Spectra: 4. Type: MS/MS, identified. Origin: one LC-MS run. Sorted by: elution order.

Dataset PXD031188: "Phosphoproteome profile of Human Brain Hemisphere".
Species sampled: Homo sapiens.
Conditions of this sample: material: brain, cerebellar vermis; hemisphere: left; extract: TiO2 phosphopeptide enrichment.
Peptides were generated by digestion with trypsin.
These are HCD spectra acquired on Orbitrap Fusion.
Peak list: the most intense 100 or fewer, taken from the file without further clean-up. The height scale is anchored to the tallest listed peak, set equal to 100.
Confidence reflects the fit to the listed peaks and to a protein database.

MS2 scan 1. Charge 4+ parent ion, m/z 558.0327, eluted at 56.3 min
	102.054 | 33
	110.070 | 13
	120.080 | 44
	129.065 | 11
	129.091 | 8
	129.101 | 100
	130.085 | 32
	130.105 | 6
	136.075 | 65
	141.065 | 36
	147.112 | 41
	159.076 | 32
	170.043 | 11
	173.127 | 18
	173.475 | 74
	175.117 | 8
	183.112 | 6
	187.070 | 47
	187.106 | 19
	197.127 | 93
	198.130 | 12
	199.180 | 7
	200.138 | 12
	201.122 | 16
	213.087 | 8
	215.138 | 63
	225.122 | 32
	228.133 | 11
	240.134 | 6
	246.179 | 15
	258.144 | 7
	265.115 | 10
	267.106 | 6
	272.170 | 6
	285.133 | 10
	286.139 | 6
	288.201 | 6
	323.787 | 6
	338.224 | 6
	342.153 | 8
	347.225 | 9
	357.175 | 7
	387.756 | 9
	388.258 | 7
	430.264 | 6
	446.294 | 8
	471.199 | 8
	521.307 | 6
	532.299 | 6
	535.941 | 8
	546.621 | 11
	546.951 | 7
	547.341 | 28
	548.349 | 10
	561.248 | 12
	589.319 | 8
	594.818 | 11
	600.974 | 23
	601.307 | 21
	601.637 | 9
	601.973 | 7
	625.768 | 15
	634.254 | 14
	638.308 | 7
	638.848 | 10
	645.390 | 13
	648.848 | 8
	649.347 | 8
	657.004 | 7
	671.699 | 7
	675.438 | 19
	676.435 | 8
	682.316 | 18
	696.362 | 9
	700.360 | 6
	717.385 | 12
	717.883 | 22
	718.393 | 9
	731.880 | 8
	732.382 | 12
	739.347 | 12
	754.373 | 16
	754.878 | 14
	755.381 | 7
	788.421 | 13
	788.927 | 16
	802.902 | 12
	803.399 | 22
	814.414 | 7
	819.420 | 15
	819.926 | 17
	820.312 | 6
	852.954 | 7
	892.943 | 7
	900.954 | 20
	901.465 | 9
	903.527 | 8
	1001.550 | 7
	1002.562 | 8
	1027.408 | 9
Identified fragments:
ion	m/z
a1	102.054
imm(H)	110.070
imm(F)	120.080
y1-H2O	129.101
y1-NH3	130.085
y1-H2O iso1	130.105
imm(Y)	136.075
y1	147.112
a2	215.138
b2-H2O	225.122
y2	246.179
y6^2	338.224
int GFH	342.153
y3	347.225
y7^2	387.756
y7^2 iso1	388.258
int KTVT	430.264
y4	446.294
int GFHE	471.199
y14^3	546.621
y14^3 iso1	546.951
y5	547.341
y5 iso1	548.349
y15^3	600.974
y15^3 iso1	601.307
y15^3 iso2	601.637
y15^3 iso3	601.973
y11^2	648.848
y11^2 iso1	649.347
y6	675.438
y6 iso1	676.435
y12^2	717.385
y14^2	819.420
y14^2 iso1	819.926
y15^2	900.954
Assignment: ELGEYGFHEYTEVKTVTVK
Match confidence: secure, 99%

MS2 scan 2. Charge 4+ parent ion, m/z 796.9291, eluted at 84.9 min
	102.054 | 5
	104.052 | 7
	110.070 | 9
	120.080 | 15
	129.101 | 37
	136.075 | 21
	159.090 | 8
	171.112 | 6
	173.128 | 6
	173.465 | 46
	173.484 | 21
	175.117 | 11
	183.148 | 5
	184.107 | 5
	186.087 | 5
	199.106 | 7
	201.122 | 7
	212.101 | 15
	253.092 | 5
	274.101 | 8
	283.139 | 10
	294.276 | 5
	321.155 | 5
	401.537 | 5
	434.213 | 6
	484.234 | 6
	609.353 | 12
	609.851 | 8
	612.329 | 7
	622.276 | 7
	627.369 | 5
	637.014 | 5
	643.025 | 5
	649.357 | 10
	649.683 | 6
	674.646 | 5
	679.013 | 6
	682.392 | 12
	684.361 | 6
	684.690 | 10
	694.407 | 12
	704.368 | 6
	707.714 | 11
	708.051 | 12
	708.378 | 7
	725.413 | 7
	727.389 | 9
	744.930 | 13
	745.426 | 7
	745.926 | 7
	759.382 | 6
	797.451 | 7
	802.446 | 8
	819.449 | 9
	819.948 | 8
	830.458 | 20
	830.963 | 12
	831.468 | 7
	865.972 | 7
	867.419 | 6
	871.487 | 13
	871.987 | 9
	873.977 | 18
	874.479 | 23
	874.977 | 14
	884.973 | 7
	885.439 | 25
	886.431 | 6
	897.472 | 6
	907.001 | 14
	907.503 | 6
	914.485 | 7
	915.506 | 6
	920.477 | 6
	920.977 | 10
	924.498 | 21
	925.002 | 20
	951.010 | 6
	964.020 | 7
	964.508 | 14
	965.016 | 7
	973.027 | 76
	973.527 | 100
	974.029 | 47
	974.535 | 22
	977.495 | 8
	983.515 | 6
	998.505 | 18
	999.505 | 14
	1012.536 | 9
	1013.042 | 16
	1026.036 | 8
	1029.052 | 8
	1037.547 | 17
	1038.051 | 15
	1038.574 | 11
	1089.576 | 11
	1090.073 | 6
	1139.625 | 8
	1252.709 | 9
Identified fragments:
ion	m/z
imm(E)	102.054
imm(Y)	136.075
y1	175.117
b3	274.101
y2-NH3	321.155
b9-H2O^2	434.213
int PGDTI	484.234
y12^2	609.353
y12^2 iso1	609.851
b6	612.329
y14^2	694.407
y15^2	744.930
y15^2 iso1	745.426
y15^2 iso2	745.926
y17^2	830.458
y17^2 iso1	830.963
y17^2 iso2	831.468
b9-H2O	867.419
y18^2	873.977
y18^2 iso1	874.479
y18^2 iso2	874.977
y19^2	924.498
y19^2 iso1	925.002
y20-H2O^2	964.020
y20-NH3^2	964.508
y20-NH3^2 iso1	965.016
y20^2	973.027
y20^2 iso1	973.527
y20^2 iso2	974.029
y20^2 iso3	974.535
b10	998.505
b10 iso1	999.505
y21^2	1037.547
y21^2 iso1	1038.051
Assignment: DGTLKPGDTIIEPTSGNTGIGLALAAAVRGYR
Match confidence: probable, 90%

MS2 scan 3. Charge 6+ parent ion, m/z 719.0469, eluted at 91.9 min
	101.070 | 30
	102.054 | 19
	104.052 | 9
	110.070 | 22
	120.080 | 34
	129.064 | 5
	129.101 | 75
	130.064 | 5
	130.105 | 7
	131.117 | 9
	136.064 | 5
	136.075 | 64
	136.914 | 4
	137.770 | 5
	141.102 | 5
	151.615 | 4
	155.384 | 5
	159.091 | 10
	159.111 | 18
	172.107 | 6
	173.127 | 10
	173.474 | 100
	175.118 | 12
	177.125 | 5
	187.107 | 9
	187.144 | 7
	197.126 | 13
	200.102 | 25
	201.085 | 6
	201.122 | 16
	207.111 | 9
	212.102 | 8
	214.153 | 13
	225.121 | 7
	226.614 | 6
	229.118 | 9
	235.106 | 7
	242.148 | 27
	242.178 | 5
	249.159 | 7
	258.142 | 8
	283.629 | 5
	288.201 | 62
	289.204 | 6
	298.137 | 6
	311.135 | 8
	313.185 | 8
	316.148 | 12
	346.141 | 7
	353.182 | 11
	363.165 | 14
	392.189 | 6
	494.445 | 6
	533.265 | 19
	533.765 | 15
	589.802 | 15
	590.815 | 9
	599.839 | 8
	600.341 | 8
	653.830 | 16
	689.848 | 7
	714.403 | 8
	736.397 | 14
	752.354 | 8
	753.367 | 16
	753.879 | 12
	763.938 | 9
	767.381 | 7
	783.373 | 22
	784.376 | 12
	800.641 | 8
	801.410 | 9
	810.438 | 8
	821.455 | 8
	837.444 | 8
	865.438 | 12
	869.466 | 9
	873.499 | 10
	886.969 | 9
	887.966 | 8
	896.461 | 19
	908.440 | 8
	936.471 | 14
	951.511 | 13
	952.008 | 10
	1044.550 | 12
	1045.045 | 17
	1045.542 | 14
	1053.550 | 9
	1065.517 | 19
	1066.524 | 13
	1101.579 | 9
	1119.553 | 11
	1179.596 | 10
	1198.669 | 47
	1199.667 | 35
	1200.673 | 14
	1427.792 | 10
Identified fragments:
ion	m/z
imm(Q)	101.070
imm(E)	102.054
imm(M)	104.052
imm(H)	110.070
imm(Y)	136.075
y1	175.118
y2	288.201
y2 iso1	289.204
int SVE-H2O	298.137
int LQA	313.185
int SVE	316.148
int MDV	346.141
int QYA	363.165
b9^2	533.265
b9^2 iso1	533.765
b10^2	589.802
y11^2	599.839
y11^2 iso1	600.341
b11^2	653.830
y13^2	714.403
b6	752.354
b13^2	753.367
y14^2	763.938
b14-NH3^2	801.410
y15^2	821.455
a7	837.444
b7	865.438
y8	873.499
y16^2	886.969
b8	936.471
y17^2	951.511
y17^2 iso1	952.008
y19^2	1044.550
y19^2 iso1	1045.045
y19^2 iso2	1045.542
b9	1065.517
b9 iso1	1066.524
y11	1198.669
y11 iso1	1199.667
y11 iso2	1200.673
y13	1427.792
Assignment: KVHEEEIAELQAQIQYAQISVEMDVTKPDLSAALKDIR
Match confidence: probable, 90%

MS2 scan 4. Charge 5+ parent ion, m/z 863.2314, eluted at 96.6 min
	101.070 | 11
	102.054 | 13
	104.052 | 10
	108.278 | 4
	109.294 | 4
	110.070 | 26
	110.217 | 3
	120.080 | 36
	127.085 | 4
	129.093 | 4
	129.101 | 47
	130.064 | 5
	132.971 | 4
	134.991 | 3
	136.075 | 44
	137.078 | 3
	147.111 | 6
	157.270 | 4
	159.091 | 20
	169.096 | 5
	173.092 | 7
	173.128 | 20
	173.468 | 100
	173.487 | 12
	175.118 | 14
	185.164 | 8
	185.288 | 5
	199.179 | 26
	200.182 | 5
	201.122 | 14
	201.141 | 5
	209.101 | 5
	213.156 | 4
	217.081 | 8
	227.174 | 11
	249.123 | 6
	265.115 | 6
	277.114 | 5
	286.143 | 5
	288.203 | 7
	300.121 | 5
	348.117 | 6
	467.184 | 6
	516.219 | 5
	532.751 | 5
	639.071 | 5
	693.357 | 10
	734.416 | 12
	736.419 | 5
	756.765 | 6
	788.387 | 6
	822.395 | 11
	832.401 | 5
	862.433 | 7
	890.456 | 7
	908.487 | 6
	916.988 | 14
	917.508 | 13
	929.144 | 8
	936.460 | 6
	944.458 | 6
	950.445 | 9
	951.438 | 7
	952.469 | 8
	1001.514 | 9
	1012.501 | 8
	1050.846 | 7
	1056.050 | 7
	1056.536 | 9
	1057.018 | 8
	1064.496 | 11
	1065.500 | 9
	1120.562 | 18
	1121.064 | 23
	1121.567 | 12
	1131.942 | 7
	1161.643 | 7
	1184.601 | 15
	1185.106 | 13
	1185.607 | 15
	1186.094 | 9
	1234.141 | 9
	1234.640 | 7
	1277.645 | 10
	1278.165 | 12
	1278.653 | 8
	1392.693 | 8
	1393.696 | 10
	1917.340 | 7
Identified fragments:
ion	m/z
imm(Q)	101.070
imm(E)	102.054
imm(M)	104.052
imm(H)	110.070
imm(Y)	136.075
imm(Y) iso1	137.078
imm(W)	159.091
y1	175.118
a2	199.179
a2 iso1	200.182
b2	227.174
y2	288.203
int EAHE	467.184
b9^2	532.751
b6	693.357
y6	734.416
b7	822.395
y15-NH3^2	908.487
y15^2	916.988
b8	950.445
y17^2	1056.050
b9	1064.496
b9 iso1	1065.500
y18^2	1120.562
y18^2 iso1	1121.064
y18^2 iso2	1121.567
y9	1161.643
y19^2	1184.601
y19^2 iso1	1185.106
y19^2 iso2	1185.607
y20^2	1234.141
y20^2 iso1	1234.640
y21^2	1277.645
y23^2	1392.693
Assignment: LLEAHEEQNVDSYTESVKEYDSISRLDQWLTTMLLR
Match confidence: probable, 90%